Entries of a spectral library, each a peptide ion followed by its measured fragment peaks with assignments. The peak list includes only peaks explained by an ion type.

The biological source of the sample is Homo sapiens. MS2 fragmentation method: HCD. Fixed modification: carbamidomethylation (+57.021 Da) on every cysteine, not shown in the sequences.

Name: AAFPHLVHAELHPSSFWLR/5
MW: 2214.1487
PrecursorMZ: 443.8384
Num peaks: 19
110.072 394 imm. H
115.087 333 a2
120.081 999 imm. F
143.082 213 b2
159.092 308 imm. W
175.119 146 y1
229.132 96 y3-NH3²⁺
288.204 433 y2
446.739 577 y7²⁺
474.285 313 y3
537.285 193 b10²⁺
610.326 174 y15³⁺
642.677 632 y16³⁺
643.011 984 y16³⁺ 13C
671.849 85 y11²⁺
708.387 218 y5
795.416 107 y6
846.458 106 y14²⁺
892.468 179 y7
Probability: 99%

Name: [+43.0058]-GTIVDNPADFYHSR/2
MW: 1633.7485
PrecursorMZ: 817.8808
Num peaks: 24
175.119 179 y1
184.072 113 b2-H2O
187.144 155 internal TI-CO
202.082 346 b2
215.139 71 internal TI
262.151 92 y2
287.171 227 a3
297.156 507 b3-H2O
315.166 651 b3
328.186 70 internal IVD
399.210 133 y3
414.235 86 b4
496.733 131 y8²⁺
562.273 129 y4
709.342 568 y5
824.370 204 y6
895.405 124 y7
992.459 999 y8
1089.471 67 y9-NH3
1106.504 512 y9
1204.502 111 y10-NH3
1221.529 625 y10
1303.574 73 y11-NH3
1320.597 452 y11
Probability: 99%

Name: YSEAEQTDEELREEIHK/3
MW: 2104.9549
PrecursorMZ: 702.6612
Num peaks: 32
110.072 67 imm. H
136.076 999 imm. Y
147.113 78 y1
201.087 62 internal EA
217.082 58 internal SE
223.108 511 a2
233.093 239 b2-H2O
240.098 61 internal EQ-H2O
251.103 679 b2
258.108 71 internal EQ
284.172 83 y2
288.120 98 internal SEA
362.136 339 b3-H2O
380.147 154 b3
451.181 153 b4
580.225 57 b5
591.808 63 y9²⁺
649.323 70 y10²⁺
696.657 252 precursor-H2O³⁺
699.848 238 y11²⁺
755.371 84 y12-NH3²⁺
763.877 238 y12²⁺
819.391 66 y13-H2O²⁺
828.399 391 y13²⁺
854.907 63 y14-H2O²⁺
855.412 82 y14-NH3²⁺
863.919 580 y14²⁺
919.439 110 y15-H2O²⁺
928.438 691 y15²⁺
962.956 98 y16-H2O²⁺
971.956 381 y16²⁺
972.457 502 y16²⁺ 13C
Probability: 99%

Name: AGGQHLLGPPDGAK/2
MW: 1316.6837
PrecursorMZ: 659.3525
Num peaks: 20
110.072 404 imm. H
129.103 315 y1-H2O
130.087 149 y1-NH3
147.113 287 y1
251.150 89 internal HL
275.172 539 y3
423.209 239 a5
451.205 503 b5
502.781 202 y10²⁺
536.296 418 a6
564.291 717 b6
584.305 674 y6
641.326 999 y7
650.843 165 precursor-NH3²⁺
677.376 500 b7
734.397 330 b8
754.413 821 y8
867.498 407 y9
1004.552 170 y10
1043.531 208 b11
Probability: 99%

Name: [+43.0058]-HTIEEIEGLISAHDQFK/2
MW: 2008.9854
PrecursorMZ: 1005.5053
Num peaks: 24
110.071 999 imm. H
153.077 547 a1
181.072 596 b1
264.109 452 b2-H2O
282.120 831 b2
294.181 159 y2
377.193 237 b3-H2O
395.203 144 b3
405.213 146 y3-NH3
411.162 153 internal SAHD
422.240 161 y3
524.246 312 b4
537.266 371 y4
653.288 374 b5
674.326 743 y5
745.363 383 y6
832.396 776 y7
945.479 400 y8
1058.563 143 y9
1115.584 658 y10
1244.626 542 y11
1357.710 309 y12
1486.752 171 y13
1615.794 211 y14
Probability: 99%

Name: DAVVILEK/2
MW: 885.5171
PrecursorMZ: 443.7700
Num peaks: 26
129.104 141 y1-H2O
130.088 83 y1-NH3
147.115 218 y1
159.079 999 a2
171.152 208 internal VV-CO
185.167 125 internal VI-CO
187.074 751 b2
199.147 224 internal VV
199.183 82 internal IL-CO
213.163 217 internal VI
215.142 48 internal LE-CO
227.178 97 internal IL
243.137 108 internal LE
258.148 358 a3
276.159 357 y2
286.144 271 b3
312.233 161 internal VVI
326.248 116 internal VIL
356.223 59 internal ILE
385.213 40 b4
389.245 541 y3
425.318 46 internal VVIL
455.294 74 internal VILE
502.331 564 y4
601.400 836 y5
700.470 469 y6
Probability: 99%